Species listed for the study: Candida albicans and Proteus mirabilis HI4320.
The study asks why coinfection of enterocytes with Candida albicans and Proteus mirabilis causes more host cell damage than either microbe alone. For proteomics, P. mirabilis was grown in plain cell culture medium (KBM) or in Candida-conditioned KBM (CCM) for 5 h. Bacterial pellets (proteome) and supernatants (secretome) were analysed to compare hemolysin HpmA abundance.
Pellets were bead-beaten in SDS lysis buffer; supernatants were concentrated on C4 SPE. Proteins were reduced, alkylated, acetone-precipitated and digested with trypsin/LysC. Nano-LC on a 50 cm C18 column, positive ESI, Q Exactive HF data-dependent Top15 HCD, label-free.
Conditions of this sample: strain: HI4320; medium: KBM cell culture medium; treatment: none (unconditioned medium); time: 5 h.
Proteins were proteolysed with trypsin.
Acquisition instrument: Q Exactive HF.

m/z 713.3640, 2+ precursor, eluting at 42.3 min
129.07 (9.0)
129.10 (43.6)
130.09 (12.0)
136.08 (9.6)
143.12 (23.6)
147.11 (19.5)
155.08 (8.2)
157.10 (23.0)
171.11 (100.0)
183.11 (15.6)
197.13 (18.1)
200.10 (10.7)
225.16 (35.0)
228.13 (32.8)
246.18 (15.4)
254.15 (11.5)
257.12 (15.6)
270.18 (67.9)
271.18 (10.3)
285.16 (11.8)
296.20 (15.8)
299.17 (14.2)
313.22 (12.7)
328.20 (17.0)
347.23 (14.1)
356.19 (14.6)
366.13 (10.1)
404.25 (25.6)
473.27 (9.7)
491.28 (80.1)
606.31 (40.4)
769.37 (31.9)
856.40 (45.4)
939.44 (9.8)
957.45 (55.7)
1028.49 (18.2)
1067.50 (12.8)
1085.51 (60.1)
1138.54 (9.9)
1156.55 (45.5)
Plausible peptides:
1. IGVAGATSYDSGTVK - 99%
Calculated mass: 1424.7147 Da
Bonds covered: 13 of 14
Species: Proteus mirabilis
Neutral mass: 1424.713 Da
Termini: one end was not made by the enzyme
Order taken from the database: I1-G2
Assigned peaks: 129.07 (AG internal) | 129.10 (y1-H2O) | 130.09 (y1-NH3) | 136.08 (immonium Y) | 143.12 (a2) | 147.11 (y1) | 157.10 (GV internal) | 171.11 (b2) | 200.10 (AGA internal) | 228.13 (GVA internal) | 246.18 (y2) | 270.18 (b3) | 299.17 (VAGA internal) | 347.23 (y3) | 366.13 (SYD internal) | 404.25 (y4) | 473.27 (y5-H2O) | 491.28 (y5) | 606.31 (y6) | 769.37 (y7) | 856.40 (y8) | 939.44 (y9-H2O) | 957.45 (y9) | 1028.49 (y10) | 1067.50 (y11-H2O) | 1085.51 (y11) | 1138.54 (y12-H2O) | 1156.55 (y12)